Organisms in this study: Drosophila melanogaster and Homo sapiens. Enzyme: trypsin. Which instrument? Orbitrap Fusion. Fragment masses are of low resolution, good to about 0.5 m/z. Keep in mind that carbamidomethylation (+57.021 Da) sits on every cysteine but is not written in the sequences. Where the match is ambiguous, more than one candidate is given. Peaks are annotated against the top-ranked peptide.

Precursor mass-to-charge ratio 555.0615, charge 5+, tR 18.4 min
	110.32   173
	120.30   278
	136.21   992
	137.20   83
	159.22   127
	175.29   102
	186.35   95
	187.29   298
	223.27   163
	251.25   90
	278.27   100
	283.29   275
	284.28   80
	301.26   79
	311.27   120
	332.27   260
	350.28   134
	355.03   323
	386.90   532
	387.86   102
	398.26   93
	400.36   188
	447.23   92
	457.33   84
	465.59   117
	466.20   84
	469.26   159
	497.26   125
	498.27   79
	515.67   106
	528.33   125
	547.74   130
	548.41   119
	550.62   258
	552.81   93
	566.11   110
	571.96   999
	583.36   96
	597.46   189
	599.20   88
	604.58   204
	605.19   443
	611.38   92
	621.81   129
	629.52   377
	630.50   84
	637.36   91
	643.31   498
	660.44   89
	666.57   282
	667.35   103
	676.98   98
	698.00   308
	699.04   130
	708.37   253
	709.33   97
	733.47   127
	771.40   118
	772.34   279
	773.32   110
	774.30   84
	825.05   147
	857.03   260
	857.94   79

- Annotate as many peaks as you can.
  175.29  y1
400.36  y3
528.33  y4
772.34  y6
386.90  y6++
629.52  y11++
698.00  y12++
771.40  y13++
857.03  y15++
571.96  y15+++
643.31  y17+++
187.29  b2
350.28  b3
497.26  b4
660.44  b5
332.27  b3-H2O
159.22  a2
110.32  H immonium
120.30  F immonium
136.21  Y immonium
773.32  y6 13C

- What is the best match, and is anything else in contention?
  VSYFYNADVGNFHYGAGHPM[Oxidation]KPQR
Posterior probability: 0.99

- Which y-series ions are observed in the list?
  y1, y3, y4, y6, y11, y12, y13, y15 and y17.